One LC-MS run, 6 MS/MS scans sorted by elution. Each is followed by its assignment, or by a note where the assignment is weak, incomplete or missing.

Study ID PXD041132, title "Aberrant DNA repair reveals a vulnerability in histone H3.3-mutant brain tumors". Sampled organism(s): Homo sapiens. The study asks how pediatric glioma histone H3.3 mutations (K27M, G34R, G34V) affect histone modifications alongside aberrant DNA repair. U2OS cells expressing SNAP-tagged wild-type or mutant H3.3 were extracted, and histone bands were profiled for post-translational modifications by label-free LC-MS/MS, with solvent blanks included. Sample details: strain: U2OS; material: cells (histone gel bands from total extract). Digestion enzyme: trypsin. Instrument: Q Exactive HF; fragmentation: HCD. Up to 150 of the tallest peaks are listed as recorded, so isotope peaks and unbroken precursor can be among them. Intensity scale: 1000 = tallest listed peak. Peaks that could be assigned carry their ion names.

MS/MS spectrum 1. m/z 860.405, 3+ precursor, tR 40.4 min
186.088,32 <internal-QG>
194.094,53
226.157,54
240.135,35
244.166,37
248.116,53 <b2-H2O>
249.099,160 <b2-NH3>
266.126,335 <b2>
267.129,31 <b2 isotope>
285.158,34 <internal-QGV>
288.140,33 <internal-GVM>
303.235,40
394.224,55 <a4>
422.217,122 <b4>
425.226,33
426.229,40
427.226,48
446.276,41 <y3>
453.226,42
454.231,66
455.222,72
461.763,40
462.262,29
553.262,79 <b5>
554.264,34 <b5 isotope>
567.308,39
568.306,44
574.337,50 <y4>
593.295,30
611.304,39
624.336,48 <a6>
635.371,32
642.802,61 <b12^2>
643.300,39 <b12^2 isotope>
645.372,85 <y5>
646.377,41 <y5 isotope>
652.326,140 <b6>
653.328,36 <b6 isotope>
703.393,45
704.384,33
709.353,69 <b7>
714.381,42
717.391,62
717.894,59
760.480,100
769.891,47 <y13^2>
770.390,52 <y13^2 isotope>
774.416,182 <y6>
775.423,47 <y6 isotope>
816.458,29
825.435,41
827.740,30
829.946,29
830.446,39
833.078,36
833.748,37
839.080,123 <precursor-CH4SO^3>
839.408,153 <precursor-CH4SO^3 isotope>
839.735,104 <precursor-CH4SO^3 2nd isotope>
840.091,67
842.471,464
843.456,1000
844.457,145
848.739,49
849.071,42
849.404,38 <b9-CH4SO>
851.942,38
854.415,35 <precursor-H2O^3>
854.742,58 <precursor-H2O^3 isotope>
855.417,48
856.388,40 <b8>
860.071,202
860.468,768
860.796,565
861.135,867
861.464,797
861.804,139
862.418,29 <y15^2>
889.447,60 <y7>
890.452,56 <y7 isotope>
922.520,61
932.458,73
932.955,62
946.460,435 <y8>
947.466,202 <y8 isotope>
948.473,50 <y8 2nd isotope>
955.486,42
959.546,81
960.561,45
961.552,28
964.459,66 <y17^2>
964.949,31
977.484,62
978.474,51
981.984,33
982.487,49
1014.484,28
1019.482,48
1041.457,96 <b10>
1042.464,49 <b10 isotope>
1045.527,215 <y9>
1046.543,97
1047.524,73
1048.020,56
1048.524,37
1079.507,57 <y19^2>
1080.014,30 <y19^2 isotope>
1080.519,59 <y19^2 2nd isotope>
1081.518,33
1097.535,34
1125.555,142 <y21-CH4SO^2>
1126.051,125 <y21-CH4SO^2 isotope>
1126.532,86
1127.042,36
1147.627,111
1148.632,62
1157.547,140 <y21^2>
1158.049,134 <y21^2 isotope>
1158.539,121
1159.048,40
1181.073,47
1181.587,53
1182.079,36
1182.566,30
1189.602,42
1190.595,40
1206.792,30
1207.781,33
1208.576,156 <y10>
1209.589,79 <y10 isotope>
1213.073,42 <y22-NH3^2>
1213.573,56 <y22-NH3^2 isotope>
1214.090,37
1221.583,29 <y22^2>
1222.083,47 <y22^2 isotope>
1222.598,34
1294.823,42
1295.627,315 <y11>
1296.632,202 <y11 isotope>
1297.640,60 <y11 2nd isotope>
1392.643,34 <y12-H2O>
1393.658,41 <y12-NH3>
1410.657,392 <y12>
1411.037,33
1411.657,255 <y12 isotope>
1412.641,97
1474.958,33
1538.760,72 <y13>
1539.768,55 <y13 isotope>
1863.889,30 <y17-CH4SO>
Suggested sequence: HQGVMVGM(ox)GQKDSYVGDEAQSK(prop)R [85%]
Modified residues: oxidation on M8 and propionylation on K22
Observed mass: 2578.193 Da

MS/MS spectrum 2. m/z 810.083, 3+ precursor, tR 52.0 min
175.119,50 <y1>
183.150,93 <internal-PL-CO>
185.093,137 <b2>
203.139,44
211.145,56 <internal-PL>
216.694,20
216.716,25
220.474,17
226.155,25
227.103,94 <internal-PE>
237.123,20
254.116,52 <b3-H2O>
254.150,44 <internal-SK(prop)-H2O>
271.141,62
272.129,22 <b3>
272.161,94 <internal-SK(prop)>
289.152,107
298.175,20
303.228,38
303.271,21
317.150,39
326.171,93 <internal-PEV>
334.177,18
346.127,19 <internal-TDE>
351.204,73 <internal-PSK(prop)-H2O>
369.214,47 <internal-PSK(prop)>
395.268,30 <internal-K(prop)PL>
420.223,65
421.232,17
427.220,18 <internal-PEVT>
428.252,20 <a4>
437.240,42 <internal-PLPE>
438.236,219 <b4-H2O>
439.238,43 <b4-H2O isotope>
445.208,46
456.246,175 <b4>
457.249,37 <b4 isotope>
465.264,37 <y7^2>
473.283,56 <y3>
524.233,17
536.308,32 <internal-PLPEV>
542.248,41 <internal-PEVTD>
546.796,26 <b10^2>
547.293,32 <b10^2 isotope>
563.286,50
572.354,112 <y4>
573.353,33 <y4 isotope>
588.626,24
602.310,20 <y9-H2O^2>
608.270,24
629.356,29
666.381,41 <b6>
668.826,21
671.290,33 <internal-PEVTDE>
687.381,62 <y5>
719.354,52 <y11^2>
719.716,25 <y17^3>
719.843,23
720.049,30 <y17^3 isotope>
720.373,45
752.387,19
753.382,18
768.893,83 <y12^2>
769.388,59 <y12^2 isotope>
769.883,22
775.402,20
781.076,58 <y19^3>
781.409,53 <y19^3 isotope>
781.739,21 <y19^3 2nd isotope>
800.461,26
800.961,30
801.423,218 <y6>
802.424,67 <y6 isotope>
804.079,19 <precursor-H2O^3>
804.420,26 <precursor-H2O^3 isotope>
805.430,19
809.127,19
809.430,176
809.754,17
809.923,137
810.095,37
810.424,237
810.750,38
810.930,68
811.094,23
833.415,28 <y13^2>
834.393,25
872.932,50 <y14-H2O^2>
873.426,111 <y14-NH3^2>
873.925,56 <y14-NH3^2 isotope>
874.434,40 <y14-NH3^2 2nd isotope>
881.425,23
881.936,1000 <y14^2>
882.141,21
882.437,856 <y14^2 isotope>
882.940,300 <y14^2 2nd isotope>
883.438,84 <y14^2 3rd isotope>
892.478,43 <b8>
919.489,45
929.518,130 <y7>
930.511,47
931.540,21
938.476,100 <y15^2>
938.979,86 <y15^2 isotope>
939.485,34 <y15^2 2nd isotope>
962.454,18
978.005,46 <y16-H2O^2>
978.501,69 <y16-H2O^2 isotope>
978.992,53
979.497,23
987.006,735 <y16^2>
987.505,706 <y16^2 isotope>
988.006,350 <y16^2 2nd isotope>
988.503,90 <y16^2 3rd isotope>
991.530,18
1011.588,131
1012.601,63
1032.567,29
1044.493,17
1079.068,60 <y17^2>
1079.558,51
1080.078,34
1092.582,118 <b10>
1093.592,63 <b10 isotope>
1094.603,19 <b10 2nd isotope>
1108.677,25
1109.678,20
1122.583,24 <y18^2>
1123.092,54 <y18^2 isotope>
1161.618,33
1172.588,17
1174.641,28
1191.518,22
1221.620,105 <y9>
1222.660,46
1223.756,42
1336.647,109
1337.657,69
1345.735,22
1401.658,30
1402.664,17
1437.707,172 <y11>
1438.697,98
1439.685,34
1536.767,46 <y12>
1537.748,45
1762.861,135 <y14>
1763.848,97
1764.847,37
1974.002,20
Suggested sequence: SPSK(prop)PLPEVTDEYKNDVK(prop)NR [90%]
Modified residues: propionylation on K4 and propionylation on K18
Organism: Homo sapiens
Observed mass: 2427.227 Da

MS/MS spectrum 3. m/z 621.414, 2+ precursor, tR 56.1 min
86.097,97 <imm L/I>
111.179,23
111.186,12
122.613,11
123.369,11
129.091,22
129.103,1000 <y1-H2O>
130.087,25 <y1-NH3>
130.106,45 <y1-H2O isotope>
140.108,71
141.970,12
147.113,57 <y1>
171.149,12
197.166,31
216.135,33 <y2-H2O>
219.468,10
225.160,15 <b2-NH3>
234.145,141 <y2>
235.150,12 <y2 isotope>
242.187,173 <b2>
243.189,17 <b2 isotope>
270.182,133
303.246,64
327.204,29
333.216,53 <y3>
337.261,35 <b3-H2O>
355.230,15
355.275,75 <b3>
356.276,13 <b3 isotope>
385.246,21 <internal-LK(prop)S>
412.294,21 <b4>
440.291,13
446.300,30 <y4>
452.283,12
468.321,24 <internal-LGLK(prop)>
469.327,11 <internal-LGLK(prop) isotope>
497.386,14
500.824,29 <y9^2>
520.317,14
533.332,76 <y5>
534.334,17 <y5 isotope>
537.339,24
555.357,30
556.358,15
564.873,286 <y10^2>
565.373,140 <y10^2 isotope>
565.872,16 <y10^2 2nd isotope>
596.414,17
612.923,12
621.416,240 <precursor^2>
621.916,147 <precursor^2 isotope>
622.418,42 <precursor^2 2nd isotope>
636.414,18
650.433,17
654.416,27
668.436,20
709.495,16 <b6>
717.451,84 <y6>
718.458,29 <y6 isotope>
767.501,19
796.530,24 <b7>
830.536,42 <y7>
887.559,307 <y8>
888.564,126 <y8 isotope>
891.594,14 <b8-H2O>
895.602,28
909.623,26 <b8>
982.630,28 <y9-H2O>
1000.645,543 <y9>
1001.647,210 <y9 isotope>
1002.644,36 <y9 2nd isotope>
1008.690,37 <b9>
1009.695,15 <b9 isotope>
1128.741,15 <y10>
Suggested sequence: IKLGLK(prop)SLVSK [45%]; alternatively IKLGIK(prop)SLVSK [45%]
The sequence fits with Ile and with Leu.
Observed mass: 1240.813 Da

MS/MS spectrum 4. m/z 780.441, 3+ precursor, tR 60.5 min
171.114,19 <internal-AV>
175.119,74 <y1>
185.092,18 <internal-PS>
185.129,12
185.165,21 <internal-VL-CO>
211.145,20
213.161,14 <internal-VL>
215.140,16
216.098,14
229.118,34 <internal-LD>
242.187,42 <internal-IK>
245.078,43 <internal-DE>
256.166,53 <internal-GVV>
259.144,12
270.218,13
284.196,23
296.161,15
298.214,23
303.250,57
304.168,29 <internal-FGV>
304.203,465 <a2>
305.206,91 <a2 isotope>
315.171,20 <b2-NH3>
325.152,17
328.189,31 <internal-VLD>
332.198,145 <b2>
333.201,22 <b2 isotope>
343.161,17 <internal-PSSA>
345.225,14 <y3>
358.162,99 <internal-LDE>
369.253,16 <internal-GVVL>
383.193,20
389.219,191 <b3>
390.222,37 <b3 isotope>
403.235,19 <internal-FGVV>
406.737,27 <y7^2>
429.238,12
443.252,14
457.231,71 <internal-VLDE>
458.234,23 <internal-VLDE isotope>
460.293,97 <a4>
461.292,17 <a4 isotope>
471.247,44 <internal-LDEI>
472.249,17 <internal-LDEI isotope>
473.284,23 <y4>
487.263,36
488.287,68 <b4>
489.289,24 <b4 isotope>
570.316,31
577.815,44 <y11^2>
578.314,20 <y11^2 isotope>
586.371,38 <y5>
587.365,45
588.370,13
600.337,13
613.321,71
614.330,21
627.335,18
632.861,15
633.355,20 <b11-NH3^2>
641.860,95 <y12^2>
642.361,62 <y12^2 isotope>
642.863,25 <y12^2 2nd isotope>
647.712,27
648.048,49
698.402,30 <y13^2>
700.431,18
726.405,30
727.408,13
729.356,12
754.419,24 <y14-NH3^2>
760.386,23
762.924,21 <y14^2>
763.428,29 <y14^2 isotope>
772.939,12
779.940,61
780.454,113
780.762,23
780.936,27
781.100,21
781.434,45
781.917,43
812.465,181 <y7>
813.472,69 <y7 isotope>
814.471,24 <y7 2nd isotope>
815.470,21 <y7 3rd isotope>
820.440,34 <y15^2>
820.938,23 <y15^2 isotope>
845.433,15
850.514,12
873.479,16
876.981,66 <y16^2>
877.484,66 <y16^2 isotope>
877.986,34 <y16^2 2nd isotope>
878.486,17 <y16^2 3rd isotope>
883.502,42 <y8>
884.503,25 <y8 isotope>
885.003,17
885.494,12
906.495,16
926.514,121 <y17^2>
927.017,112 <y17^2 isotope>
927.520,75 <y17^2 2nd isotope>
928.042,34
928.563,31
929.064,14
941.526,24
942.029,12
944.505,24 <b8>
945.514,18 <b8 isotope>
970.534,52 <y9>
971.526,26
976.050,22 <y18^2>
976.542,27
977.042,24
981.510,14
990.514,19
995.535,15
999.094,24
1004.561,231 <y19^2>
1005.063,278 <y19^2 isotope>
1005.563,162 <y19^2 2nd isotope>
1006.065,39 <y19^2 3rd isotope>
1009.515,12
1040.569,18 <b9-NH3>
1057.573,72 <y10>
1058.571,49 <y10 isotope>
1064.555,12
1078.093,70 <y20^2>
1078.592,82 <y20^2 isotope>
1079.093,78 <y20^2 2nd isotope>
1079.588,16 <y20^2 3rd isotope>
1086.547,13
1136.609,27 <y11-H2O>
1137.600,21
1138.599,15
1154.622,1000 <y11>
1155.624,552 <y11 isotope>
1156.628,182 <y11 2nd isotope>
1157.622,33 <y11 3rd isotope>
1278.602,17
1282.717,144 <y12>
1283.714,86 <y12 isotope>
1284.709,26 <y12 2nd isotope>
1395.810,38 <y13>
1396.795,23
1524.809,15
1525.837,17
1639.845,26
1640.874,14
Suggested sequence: K(prop)FGVVLDEIKPSSAPELQAVR [90%]
Modified residues: propionylation on K1
Organism: Homo sapiens
Observed mass: 2338.301 Da

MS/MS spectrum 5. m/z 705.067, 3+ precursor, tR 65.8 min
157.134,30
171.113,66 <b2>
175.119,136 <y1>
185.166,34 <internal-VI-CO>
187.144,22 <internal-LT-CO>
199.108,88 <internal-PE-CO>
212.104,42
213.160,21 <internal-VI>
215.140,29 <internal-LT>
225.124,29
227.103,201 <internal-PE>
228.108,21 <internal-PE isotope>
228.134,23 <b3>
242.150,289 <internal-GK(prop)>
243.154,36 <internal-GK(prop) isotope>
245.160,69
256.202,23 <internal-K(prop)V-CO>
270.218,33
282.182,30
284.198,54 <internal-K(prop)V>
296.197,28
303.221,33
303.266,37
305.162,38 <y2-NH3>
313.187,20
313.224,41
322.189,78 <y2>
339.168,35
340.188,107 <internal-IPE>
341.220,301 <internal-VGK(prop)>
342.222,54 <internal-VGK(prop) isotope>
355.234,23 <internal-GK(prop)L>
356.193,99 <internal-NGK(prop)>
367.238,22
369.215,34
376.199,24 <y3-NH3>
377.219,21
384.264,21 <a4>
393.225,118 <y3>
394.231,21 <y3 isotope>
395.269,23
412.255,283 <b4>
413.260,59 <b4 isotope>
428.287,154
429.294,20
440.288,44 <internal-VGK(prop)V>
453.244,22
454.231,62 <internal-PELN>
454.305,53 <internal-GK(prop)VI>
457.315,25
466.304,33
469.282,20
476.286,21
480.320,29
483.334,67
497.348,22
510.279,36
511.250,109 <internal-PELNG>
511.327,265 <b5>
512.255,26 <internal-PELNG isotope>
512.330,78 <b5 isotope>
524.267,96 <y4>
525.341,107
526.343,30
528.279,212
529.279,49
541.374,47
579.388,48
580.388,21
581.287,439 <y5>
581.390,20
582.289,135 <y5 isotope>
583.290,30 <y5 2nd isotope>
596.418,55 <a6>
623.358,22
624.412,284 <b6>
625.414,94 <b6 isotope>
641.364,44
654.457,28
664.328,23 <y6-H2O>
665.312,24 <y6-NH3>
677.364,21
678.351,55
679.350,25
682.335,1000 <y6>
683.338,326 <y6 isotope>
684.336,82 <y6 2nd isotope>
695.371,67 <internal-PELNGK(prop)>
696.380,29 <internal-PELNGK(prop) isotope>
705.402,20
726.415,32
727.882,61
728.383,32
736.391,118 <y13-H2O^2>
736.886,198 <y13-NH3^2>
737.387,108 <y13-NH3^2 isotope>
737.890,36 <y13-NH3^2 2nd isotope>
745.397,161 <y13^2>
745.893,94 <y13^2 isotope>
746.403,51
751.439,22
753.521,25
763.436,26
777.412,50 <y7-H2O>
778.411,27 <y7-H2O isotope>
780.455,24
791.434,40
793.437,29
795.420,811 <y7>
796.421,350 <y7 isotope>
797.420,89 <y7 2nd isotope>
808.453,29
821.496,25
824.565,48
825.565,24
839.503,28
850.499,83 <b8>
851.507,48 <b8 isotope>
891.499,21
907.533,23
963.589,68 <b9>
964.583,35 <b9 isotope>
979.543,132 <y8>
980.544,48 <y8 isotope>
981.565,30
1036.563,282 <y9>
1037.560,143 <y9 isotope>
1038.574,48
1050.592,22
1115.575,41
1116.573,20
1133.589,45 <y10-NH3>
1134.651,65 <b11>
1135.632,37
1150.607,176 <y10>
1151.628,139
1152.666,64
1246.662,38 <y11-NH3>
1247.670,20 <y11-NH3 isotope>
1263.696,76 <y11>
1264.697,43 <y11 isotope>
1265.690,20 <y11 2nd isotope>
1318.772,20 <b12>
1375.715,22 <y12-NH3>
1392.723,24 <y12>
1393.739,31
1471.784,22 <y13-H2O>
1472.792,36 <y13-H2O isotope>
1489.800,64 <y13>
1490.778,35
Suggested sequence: AVGK(prop)VIPELNGK(prop)LTGMAFR [90%]
Modified residues: propionylation on K4 and propionylation on K12
Organism: Homo sapiens
Observed mass: 2112.179 Da

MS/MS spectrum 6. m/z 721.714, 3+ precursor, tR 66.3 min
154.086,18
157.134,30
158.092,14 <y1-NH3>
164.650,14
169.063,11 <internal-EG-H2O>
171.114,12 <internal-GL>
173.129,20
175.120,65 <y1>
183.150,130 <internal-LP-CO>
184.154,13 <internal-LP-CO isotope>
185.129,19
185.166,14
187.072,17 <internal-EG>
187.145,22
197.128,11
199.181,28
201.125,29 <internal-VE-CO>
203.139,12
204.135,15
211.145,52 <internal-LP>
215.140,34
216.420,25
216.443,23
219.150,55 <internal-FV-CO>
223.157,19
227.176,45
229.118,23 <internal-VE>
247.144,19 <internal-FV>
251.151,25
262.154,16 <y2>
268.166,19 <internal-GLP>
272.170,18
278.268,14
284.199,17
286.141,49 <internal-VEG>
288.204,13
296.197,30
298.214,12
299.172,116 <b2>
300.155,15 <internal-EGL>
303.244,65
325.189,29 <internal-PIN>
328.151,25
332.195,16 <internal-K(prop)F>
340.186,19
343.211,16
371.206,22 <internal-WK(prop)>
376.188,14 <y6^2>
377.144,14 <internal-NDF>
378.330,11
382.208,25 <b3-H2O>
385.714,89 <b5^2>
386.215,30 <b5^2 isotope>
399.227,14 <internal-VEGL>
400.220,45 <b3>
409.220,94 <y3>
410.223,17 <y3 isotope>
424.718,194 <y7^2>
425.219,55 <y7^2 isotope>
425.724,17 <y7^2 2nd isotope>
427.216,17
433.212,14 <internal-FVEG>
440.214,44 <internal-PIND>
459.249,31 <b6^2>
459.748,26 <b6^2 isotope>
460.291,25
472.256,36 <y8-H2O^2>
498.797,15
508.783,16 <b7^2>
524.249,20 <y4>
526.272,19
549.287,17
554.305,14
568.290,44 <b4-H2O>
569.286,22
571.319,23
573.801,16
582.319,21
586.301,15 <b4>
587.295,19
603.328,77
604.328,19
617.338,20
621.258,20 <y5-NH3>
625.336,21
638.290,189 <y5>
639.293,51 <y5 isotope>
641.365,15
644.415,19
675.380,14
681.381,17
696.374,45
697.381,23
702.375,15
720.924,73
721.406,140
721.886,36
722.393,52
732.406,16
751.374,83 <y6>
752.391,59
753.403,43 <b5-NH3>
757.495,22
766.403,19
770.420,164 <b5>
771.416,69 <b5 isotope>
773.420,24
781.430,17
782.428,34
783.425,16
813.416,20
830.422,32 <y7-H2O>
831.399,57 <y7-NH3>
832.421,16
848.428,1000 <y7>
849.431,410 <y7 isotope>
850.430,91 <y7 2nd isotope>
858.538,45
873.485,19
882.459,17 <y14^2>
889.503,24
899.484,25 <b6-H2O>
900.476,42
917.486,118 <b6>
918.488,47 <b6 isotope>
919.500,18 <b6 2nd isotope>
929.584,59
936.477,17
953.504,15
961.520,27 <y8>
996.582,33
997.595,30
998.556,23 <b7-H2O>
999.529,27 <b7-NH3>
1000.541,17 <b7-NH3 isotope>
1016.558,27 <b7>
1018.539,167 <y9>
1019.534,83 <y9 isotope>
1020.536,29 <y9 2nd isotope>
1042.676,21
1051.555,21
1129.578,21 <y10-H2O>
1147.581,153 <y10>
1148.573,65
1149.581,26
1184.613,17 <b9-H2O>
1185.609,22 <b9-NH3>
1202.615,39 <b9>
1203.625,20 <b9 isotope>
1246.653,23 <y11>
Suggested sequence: NK(prop)TWK(prop)FVEGLPINDFSR [85%]
Modified residues: propionylation on K2 and propionylation on K5
Organism: Homo sapiens
Observed mass: 2162.120 Da